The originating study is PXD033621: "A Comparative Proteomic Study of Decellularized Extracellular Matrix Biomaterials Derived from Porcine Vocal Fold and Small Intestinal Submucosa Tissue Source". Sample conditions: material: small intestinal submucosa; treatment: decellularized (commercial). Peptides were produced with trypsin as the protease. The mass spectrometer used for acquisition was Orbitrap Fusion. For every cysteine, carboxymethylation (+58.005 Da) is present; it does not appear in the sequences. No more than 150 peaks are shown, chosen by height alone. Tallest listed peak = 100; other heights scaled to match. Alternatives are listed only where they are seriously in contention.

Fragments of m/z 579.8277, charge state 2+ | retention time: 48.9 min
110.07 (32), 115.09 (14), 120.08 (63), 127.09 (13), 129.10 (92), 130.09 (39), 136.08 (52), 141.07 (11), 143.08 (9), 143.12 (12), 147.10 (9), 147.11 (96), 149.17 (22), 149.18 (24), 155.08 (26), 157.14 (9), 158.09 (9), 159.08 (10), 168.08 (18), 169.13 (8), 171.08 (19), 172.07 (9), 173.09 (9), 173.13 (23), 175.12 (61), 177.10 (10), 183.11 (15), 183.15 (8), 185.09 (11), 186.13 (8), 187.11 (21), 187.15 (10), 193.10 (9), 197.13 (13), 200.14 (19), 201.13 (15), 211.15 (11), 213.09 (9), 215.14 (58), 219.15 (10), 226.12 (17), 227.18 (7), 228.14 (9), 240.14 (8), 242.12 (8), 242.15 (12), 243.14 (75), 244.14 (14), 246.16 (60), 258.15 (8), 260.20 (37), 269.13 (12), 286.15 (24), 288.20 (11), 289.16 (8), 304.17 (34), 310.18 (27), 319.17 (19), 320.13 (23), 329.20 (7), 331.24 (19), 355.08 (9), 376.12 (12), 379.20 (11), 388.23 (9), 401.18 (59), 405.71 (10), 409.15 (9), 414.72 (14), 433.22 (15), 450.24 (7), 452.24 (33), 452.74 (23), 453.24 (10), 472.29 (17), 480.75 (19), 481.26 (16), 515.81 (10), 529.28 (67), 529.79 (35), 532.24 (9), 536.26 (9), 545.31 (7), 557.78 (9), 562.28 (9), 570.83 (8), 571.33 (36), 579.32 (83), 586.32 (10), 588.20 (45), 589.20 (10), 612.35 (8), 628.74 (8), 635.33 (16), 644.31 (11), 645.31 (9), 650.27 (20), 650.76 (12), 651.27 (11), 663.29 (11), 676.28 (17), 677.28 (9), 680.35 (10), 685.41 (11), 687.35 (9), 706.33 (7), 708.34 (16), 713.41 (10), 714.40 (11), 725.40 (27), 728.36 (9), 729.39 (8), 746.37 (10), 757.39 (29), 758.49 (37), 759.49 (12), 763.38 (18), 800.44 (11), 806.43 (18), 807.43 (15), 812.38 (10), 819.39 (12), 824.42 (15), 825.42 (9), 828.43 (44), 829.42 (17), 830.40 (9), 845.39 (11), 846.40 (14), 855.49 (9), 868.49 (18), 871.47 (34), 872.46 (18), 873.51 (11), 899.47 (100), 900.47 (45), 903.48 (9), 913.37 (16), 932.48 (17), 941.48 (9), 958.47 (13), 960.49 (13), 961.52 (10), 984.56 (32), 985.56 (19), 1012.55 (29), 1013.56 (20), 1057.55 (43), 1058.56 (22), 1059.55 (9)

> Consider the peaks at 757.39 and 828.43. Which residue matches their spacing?
They sit 71.04 apart, and that matches alanine (A) (residue mass 71.04).

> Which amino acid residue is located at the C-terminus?
Lysine, i.e. K.

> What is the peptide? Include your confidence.
ERN[+0.9840]GVSLAALK - 0.95

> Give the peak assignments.
129.10: y1-H2O; 130.09: y1-NH3; 147.11: y1; 260.20: y2; 269.13: b2-NH3; 286.15: b2; 331.24: y3; 379.20: b7²⁺; 401.18: b3; 405.71: b8-H2O²⁺; 414.72: b8²⁺; 450.24: b9²⁺; 570.83: parent-H2O²⁺; 571.33: parent-NH3²⁺; 644.31: b6; 645.31: b6 iso1; 757.39: b7; 758.49: y8; 759.49: y8 iso1; 800.44: a8; 828.43: b8; 855.49: y9-H2O; 871.47: a9; 873.51: y9; 899.47: b9; 900.47: b9 iso1; 984.56: a10; 985.56: a10 iso1; 1012.55: b10; 1013.56: b10 iso1

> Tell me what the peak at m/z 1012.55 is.
The peak at m/z 1012.55 is assigned to b10, which represents the first 10 residues (ERNGVSLAAL), charge 1+.

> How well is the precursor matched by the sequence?
The calculated value is m/z 579.8275, and the resulting error is +0.4 ppm.

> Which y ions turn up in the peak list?
y1, y2, y3, y8 and y9.